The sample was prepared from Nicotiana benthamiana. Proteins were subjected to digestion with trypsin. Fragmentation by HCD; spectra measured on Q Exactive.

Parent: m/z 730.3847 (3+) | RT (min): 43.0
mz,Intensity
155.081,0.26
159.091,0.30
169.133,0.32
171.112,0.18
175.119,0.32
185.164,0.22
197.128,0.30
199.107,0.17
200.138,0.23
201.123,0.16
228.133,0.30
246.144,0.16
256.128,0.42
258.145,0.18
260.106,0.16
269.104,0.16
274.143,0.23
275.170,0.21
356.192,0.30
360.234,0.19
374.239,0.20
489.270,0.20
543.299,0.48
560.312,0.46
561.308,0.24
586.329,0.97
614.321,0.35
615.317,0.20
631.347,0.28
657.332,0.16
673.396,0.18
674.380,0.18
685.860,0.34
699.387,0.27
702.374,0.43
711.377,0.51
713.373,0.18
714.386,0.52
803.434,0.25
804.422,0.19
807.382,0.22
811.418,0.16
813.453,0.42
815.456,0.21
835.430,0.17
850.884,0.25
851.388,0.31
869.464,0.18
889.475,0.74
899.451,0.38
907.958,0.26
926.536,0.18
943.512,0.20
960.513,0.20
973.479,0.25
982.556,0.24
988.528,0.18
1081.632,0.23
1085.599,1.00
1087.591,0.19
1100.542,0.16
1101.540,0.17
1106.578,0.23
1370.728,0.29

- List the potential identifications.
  {"SSVFVTPTPGMPVSQ(+0.98)IWVQK": "probable"}

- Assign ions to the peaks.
  159.091: imm W, 246.144: a3, 256.128: b3-H2O, 258.145: y2-NH3, 274.143: b3, 275.170: y2, 374.239: y3, 543.299: y9^2, 560.312: y4, 673.396: y5, 685.860: y12^2, 835.430: y15^2, 889.475: y7, 988.528: y8, 1085.599: y9, 1370.728: y12

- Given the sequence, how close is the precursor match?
  Error +3.9 ppm vs. calculated m/z 730.3819.

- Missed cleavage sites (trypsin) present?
  Count: 0.

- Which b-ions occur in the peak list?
  b3.

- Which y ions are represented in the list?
  y2, y3, y4, y5, y7, y8, y9, y12 and y15.